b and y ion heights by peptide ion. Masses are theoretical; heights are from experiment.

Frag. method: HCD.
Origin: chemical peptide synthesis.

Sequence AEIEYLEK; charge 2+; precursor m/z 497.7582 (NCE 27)
[
147.113(5) y1
201.087(60) b2
276.155(9) y2
314.171(4) b3
341.176(1) y5++
389.239(9) y3
397.718(11) y6++
443.214(2) b4
462.240(1) y7++
552.303(25) y4
606.277(1) b5
681.345(44) y5
719.361(1) b6
794.429(100) y6
923.472(8) y7
]

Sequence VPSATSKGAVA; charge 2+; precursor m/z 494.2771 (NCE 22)
[
189.123(3) y2
197.128(11) b2
284.160(3) b3
317.182(1) y4
355.198(3) b4
396.217(2) y9++
400.219(6) b9++
444.743(100) y10++
449.753(29) b10++
456.245(2) b5
532.309(3) y6
543.277(1) b6
633.357(7) y7
671.372(1) b7
704.394(4) y8
791.426(22) y9
799.431(5) b9
888.479(5) y10
898.499(2) b10
]

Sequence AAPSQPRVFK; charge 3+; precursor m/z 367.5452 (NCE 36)
[
143.081(29) b2
147.113(16) y1
197.128(1) y3++
240.134(10) b3
294.181(9) y2
323.705(6) y5++
393.250(1) y3
431.251(8) y7++
479.777(1) y8++
549.351(5) y4
552.278(5) b6
646.404(100) y5
774.462(15) y6
861.494(69) y7
]

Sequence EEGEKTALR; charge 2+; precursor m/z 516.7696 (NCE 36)
[
175.119(100) y1
259.092(5) b2
288.203(6) y2
294.695(8) y5++
359.240(29) y3
387.727(31) y7++
452.248(19) y8++
460.288(80) y4
588.383(46) y5
717.425(6) y6
774.447(54) y7
]

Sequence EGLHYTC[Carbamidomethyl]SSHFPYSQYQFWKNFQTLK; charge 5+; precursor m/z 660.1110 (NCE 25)
[
147.113(13) y1
260.197(6) y2
318.689(1) y5++
361.245(10) y3
404.557(3) y9+++
437.214(2) b4
439.758(9) y7++
440.521(2) b11+++
447.243(2) y10+++
489.303(4) y4
501.598(11) y11+++
518.214(2) b9++
532.798(22) y8++
556.237(2) b14+++
586.743(21) b10++
600.278(2) b5
606.332(90) y9++
636.372(6) y5
660.000(57) y15+++
670.362(69) y10++
701.325(2) b6
708.804(7) b12++
709.023(4) y16+++
750.414(16) y6
751.893(100) y11++
783.720(3) y18+++
790.335(16) b13++
812.731(7) y19+++
833.851(16) b14++
859.438(31) y13++
866.074(3) y20+++
878.509(14) y7
897.881(7) b15++
940.970(3) y14++
989.497(8) y15++
1035.420(4) b9
1064.589(7) y8
1211.657(4) y9
]

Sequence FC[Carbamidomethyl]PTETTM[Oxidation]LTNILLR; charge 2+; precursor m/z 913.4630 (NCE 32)
[
175.119(31) y1
288.203(27) y2
308.106(98) b2
401.287(43) y3
495.294(4) y8++
514.371(14) y4
545.818(3) y9++
628.414(28) y5
635.249(3) b5
711.387(3) y12++
729.462(62) y6
759.913(100) y13++
839.929(15) y14++
842.546(45) y7
989.581(32) y8
1090.629(36) y9
1191.677(48) y10
1320.719(37) y11
1421.767(17) y12
1518.820(84) y13
]

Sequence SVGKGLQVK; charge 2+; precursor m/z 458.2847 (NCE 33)
[
147.113(21) y1
187.108(23) b2
244.129(3) b3
244.166(1) y4++
246.181(11) y2
335.698(1) b7++
336.724(5) y6++
365.235(29) y7++
372.224(1) b4
374.240(7) y3
414.769(11) y8++
429.246(2) b5
487.324(4) y4
542.330(4) b6
544.345(48) y5
670.388(8) b7
672.440(10) y6
729.462(100) y7
769.457(2) b8
828.530(2) y8
]

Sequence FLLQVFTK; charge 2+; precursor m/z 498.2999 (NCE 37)
[
147.113(31) y1
248.160(61) y2
261.160(55) b2
368.224(1) y6++
374.244(4) b3
395.229(90) y3
494.297(64) y4
502.302(2) b4
601.371(2) b5
622.356(35) y5
735.440(100) y6
848.524(19) y7
]

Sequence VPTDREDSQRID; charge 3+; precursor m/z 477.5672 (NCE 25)
[
134.045(1) y1
197.128(3) b2
407.190(1) b7++
509.749(1) y8++
531.289(1) y4
567.263(4) y9++
617.787(42) y10++
666.313(100) y11++
733.348(1) y6
862.390(1) y7
]

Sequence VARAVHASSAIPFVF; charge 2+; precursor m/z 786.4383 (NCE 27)
[
166.086(3) y1
265.155(9) y2
440.243(4) b9++
475.762(31) b10++
509.276(55) y4
532.304(41) b11++
580.830(15) b12++
622.360(3) y5
634.378(3) b6
654.365(34) b13++
703.899(24) b14++
705.415(2) b7
950.517(10) b10
1063.601(100) b11
1307.722(3) b13
]

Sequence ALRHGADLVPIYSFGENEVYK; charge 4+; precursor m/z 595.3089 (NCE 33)
[
147.113(13) y1
185.128(4) b2
310.176(23) y2
361.191(3) b7++
409.245(11) y3
417.733(100) b8++
467.267(3) b9++
493.235(8) y8++
515.793(2) b10++
538.287(6) y4
572.335(13) b11++
652.330(18) y5
653.867(6) b12++
697.383(5) b13++
721.374(2) b7
781.373(11) y6
799.428(1) b15++
834.458(16) b8
838.394(64) y7
933.526(2) b9
985.463(16) y8
1072.495(13) y9
1235.558(1) y10
]